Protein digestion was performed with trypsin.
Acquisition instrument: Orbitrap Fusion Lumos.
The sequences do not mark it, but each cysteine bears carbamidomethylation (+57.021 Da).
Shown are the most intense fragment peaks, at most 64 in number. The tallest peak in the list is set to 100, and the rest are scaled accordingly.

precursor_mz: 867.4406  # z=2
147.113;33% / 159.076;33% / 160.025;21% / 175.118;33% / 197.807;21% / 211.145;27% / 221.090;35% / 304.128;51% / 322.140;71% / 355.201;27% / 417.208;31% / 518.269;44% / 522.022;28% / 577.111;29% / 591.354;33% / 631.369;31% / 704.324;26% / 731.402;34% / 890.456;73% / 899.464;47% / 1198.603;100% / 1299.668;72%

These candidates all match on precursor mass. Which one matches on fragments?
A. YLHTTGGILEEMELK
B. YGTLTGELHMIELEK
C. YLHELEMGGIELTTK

B
Per candidate, the matched b and y ions number 1 for A, 7 for B and 1 for C.

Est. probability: 99%
Labelled peaks: 147.11 y1, 159.08 int. GT, 221.09 b2, 304.13 b3-H2O, 322.14 b3, 417.21 b4-H2O, 518.27 b5-H2O, 631.37 y5, 704.32 b7-H2O, 899.46 y7, 1198.60 y10, 1299.67 y11